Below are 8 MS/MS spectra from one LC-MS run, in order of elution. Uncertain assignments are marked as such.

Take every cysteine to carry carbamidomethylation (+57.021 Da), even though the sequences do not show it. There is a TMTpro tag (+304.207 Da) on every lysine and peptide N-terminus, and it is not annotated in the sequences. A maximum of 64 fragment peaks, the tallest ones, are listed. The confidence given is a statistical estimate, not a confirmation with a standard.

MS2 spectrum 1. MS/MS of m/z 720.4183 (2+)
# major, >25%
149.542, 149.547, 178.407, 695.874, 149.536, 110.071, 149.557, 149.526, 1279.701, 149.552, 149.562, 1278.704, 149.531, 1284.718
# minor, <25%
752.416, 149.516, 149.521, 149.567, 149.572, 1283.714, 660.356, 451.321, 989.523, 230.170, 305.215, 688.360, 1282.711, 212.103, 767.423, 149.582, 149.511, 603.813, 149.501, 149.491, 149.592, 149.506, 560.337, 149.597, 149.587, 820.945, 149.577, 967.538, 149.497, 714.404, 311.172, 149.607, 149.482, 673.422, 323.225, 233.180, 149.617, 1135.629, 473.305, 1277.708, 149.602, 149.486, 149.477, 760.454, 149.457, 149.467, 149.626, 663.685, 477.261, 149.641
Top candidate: PASLSNDK - 0.60
Observed mass: 1438.822 Da
Fragment matches: y1 (451.321); b7 (989.523); cleaved tag (305.215); y4 (767.423); b3 (560.337); y6 (967.538); b4 (673.422); b2 (473.305); b5 (760.454)

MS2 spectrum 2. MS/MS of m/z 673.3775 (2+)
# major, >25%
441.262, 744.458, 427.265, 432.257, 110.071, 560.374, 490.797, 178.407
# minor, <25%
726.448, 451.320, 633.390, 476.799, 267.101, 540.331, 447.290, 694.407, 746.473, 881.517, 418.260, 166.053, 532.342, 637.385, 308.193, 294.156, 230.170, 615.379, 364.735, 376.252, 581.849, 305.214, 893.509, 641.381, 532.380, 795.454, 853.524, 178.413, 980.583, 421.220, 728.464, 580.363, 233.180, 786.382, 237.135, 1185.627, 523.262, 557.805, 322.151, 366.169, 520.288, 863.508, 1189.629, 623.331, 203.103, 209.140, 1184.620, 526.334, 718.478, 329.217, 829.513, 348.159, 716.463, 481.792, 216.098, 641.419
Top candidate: AALPSHVVTM(ox) - 0.99
Calculated mass: 1344.7396 Da; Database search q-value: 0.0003; Source protein: Citrate synthase, mitochondrial (CS, O75390); Observed mass: 1344.740 Da
Fragment matches: b6++ (441.262); b5 (744.458); b6-H2O++ (432.257); Imm-H (110.071); b3 (560.374); b7++ (490.797); b5-H2O (726.448); y2 (267.101); b8++ (540.331); b2 (447.290); b6 (881.517); y1 (166.053); b1 (376.252); b9-H2O++ (581.849); cleaved tag (305.214); p-CH4SO++ (641.381); a3 (532.380); a6 (853.524); b7 (980.583); int(PSHV) (421.220); y7 (786.382); int(HV) (237.135); int(PSH) (322.151); y3 (366.169); int(PSHVV) (520.288); b6-H2O (863.508); y2-CH4SO (203.103); int(HV-CO) (209.140); y3-H2O (348.159); a5 (716.463); b7-H2O++ (481.792)

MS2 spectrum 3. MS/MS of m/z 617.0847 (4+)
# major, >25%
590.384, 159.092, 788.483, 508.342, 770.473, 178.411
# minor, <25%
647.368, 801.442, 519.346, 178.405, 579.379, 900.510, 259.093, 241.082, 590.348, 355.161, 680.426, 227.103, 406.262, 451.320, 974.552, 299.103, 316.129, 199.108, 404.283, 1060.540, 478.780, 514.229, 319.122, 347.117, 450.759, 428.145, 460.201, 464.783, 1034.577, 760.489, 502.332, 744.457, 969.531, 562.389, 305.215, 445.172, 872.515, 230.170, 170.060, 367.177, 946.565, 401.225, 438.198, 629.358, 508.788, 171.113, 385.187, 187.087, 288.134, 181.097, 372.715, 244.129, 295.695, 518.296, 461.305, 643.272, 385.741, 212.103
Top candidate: VGEGPGVCWLAPEQTAGK selected as M+1 - 0.99
Calculated mass: 2463.3077 Da; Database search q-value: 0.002; Source protein: Aminopeptidase B (RNPEP, Q9H4A4); Observed mass: 2464.310 Da (M+1 peak)
Fragment matches: Imm-W (159.092); y2 (508.342); b4 (647.368); b6 (801.442); y3 (579.379); b7 (900.510); b3 (590.348); int(PEQ) (355.161); y4 (680.426); y1 (451.320); b1 (404.283); b8 (1060.540); int(CWL) (460.201); y7 (1034.577); cleaved tag (305.215); a7 (872.515); b4-H2O (629.358); y7-H2O++ (508.788); b2 (461.305); int(GPG) (212.103)

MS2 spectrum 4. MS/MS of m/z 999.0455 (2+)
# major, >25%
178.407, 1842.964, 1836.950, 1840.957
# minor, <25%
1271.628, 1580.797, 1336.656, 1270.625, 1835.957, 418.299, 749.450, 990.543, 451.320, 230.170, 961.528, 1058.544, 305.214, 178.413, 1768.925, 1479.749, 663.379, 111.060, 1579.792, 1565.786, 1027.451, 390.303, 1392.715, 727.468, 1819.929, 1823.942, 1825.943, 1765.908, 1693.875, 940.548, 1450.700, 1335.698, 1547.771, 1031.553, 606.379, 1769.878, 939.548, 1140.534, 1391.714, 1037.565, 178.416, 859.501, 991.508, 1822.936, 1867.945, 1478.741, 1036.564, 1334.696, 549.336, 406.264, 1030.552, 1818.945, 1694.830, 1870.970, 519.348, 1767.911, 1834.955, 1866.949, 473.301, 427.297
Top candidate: ITSGPFEPDLYK and a sodium ion in place of a proton (+21.982 Da), position not fixed by the fragments - 0.90
Source protein: Proliferation-associated protein 2G4 (PA2G4, Q9UQ80); Observed mass: 1996.076 Da
Fragment matches: b9 iso1 (1271.628); b9 (1270.625); b1 (418.299); y1 (451.320); y5 (961.528); cleaved tag (305.214); y11 (1579.792); a1 (390.303); y9 iso1 (1392.715); y3 (727.468); y8 iso1 (1335.698); b3 (606.379); y9 (1391.714); b7 iso1 (1037.565); y10 (1478.741); b7 (1036.564); y8 (1334.696); b2 (519.348)

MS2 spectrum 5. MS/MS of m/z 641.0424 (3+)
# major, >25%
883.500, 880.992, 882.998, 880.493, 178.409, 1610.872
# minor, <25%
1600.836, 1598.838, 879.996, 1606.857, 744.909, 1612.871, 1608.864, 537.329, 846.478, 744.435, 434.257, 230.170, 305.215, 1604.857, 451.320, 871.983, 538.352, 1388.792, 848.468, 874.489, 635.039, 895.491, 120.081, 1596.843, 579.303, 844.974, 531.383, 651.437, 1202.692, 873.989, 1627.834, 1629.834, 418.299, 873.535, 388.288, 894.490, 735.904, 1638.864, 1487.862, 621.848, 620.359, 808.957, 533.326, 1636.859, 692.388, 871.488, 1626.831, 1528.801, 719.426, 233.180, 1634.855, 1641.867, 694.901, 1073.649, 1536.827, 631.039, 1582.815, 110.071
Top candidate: not identified
Observed mass: 1920.105 Da

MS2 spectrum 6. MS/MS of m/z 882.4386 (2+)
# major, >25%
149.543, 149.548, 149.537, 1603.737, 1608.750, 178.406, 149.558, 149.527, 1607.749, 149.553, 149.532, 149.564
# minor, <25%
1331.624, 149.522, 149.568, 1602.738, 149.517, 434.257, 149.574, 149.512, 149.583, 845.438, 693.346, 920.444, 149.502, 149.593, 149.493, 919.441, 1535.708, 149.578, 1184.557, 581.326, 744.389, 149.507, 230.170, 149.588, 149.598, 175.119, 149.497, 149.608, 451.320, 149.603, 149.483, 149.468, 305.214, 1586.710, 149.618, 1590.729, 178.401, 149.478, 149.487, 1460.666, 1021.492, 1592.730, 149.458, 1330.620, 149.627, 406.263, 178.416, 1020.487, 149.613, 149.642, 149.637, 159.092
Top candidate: EFYTPEAFNWR - 0.80
Observed mass: 1762.863 Da
Fragment matches: b1 (434.257); b4 (845.438); y5 (693.346); y7 (919.441); b2 (581.326); b3 (744.389); y1 (175.119); cleaved tag (305.214); y8 iso1 (1021.492); y10 (1330.620); a1 (406.263); y8 (1020.487); Imm-W (159.092)

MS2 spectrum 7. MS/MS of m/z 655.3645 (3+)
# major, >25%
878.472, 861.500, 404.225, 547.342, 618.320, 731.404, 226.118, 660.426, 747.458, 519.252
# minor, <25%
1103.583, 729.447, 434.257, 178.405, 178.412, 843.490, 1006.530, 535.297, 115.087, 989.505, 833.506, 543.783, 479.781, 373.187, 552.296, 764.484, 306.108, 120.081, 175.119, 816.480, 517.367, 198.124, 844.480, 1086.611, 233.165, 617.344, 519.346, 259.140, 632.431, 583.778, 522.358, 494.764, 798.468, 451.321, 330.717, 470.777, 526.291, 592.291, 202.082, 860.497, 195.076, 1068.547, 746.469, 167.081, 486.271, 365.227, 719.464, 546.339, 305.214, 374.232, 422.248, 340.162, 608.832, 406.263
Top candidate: ELLSNPQFIVDGATR - 0.99
Calculated mass: 1963.0699 Da; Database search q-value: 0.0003; Source protein: Calpain-1 catalytic subunit (CAPN1, P07384); Observed mass: 1963.072 Da
Fragment matches: y8 (878.472); b5 (861.500); y4 (404.225); b2 (547.342); y6 (618.320); y7 (731.404); int(PQ) (226.118); b3 (660.426); b4 (747.458); y5 (519.252); y10 (1103.583); b4-H2O (729.447); b1 (434.257); b5-H2O (843.490); y9 (1006.530); y9-NH3 (989.505); a5 (833.506); y10-NH3++ (543.783); int(PQF) (373.187); y10++ (552.296); Imm-F (120.081); y1 (175.119); int(PQ-CO) (198.124); b5-NH3 (844.480); b7 (1086.611); a2 (519.346); y2-NH3 (259.140); a3 (632.431); y9-H2O++ (494.764); int(SN) (202.082); int(PQFI) (486.271); a4 (719.464); cleaved tag (305.214); int(NPQ) (340.162); a1 (406.263)

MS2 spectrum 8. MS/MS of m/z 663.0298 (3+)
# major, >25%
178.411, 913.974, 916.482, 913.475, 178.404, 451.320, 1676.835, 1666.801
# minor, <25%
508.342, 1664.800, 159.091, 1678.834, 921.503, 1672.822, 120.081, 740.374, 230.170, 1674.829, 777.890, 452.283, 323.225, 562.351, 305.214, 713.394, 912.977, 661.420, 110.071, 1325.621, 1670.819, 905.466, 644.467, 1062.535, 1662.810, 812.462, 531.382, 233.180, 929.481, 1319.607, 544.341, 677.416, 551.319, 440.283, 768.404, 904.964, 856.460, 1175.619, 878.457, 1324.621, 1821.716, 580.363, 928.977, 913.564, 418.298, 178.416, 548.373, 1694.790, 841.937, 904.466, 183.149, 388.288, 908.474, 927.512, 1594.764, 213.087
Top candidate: FFNVLTTNTDGK, carrying a sodium ion in place of a proton (+21.982 Da) at an undetermined site - 0.40
Observed mass: 1986.068 Da
Fragment matches: y1 (451.320); y2 (508.342); Imm-F (120.081); b1 (452.283); cleaved tag (305.214); b3 (713.394); y7 (1062.535); b4 (812.462); y11++ (768.404); y8 (1175.619)

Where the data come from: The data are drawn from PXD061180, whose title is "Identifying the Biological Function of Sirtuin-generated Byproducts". The sample is from Homo sapiens. Sample details: strain: HCT116; material: cell lysate; extract: soluble fraction after 48-58 °C heat gradient; multiplexed treatments: water control, O-acetyl-ADP-ribose, ADP-ribose, nicotinamide, NAD, AMP (1 mM each). For digestion, trypsin was used. Spectra from Orbitrap Fusion Lumos, fragmentation method HCD.